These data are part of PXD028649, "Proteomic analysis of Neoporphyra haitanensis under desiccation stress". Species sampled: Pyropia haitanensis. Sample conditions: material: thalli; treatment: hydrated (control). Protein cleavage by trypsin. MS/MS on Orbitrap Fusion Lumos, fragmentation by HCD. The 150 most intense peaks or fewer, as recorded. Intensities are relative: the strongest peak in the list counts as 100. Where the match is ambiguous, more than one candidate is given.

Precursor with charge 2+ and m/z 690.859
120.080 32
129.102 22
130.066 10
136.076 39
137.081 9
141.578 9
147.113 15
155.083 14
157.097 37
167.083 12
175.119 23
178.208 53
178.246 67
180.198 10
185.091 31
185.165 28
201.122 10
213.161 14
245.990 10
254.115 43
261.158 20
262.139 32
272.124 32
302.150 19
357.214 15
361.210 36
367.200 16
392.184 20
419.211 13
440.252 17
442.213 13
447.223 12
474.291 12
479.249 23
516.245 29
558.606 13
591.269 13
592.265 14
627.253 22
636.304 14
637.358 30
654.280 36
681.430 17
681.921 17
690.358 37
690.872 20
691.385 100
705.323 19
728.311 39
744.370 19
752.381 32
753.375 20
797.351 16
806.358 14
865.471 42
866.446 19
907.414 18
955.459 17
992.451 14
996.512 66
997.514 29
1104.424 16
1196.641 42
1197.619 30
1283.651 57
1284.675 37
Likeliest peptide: PSSLMIDYIVDK (very strong)
PTMs: none
Calculated mass: 1379.7007 Da
Backbone bonds with an ion: 11 of 11
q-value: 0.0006
Observed mass: 1379.703 Da
Peak assignments:
- y(1)-H2O, 129.102
- Imm-Y, 136.076
- Imm-Y M+1, 137.081
- y(1), 147.113
- a(2), 157.097
- b(2)-H2O, 167.083
- b(2), 185.091
- IV-CO internal, 185.165
- SL internal, 201.122
- IV internal, 213.161
- b(3)-H2O, 254.115
- y(2), 262.139
- b(3), 272.124
- y(3), 361.210
- b(4)-H2O, 367.200
- y(4), 474.291
- b(5), 516.245
- y(5), 637.358
- b(7), 744.370
- y(6), 752.381
- y(7), 865.471
- b(8), 907.414
- y(8), 996.512
- y(8) M+1, 997.514
- y(10), 1196.641
- y(11), 1283.651